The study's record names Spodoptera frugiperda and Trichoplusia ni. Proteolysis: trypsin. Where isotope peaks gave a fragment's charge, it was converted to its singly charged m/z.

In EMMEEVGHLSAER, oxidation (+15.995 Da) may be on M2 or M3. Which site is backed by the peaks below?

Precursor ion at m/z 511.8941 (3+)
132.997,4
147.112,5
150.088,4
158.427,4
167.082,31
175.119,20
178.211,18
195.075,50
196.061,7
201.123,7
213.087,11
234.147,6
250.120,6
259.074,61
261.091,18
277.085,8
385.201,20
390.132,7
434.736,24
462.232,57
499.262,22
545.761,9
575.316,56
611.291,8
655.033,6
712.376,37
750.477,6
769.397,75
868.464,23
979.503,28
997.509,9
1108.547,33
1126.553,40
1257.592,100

Result: site M2, EM[Oxidation]MEEVGHLSAER. Ion evidence (b2 at 277.085 and y11 at 1257.592) fits M2, not M3.

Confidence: 90%
Other possibilities: EMM[Oxidation]EEVGHLSAER 10%
Fragment ions, assuming the first:
175.119	y1
201.123	int LS
213.087	b2-CH4SO
259.074	b2-H2O
261.091	int ME
277.085	b2
385.201	y7^2+
390.132	int MEE
434.736	y8^2+
462.232	y4
499.262	y9^2+
575.316	y5
712.376	y6
769.397	y7
868.464	y8
979.503	y9-H2O
997.509	y9
1108.547	y10-H2O
1126.553	y10
1257.592	y11